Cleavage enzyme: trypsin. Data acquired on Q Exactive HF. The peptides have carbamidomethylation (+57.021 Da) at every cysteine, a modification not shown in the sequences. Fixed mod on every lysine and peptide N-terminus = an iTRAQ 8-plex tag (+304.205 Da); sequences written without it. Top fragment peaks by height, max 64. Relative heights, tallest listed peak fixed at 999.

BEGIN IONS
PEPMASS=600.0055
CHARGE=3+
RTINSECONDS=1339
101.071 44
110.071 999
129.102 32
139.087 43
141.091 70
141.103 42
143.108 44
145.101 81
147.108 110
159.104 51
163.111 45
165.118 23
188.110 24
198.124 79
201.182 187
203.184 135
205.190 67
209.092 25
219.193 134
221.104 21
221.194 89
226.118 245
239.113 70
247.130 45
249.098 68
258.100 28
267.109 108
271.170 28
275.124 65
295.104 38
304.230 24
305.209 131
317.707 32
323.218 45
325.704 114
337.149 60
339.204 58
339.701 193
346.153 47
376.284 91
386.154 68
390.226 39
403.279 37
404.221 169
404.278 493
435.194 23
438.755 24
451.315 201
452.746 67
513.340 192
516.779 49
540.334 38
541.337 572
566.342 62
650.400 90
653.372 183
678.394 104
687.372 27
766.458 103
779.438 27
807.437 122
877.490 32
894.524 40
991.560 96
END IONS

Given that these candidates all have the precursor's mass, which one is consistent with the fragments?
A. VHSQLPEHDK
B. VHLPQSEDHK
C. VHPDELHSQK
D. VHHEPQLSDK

VHHEPQLSDK, labeled D. Ion types: b and y; matched: 5 for A, 4 for B, 4 for C and 14 for D.

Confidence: firm
Interpreted peaks: y1 at 451.315 | y2 at 566.342 | y3 at 653.372 | y4 at 766.458 | y6 at 991.560 | b1 at 404.278 | b2 at 541.337 | b2(2+) at 271.170 | b3 at 678.394 | b3(2+) at 339.701 | b4 at 807.437 | b4(2+) at 404.221 | b5(2+) at 452.746 | b6(2+) at 516.779 | y5-NH3 at 877.490 | y5-H2O(2+) at 438.755 | a1 at 376.284 | a2 at 513.340 | a3 at 650.400 | a4 at 779.438 | internal PQ-CO at 198.124 | internal PQ at 226.118 | internal HE-CO at 239.113 | internal HH-CO at 247.130 | internal HE-H2O at 249.098 | internal HE at 267.109 | internal HH at 275.124 | Q immonium at 101.071 | H immonium at 110.071 | cleaved tag at 305.209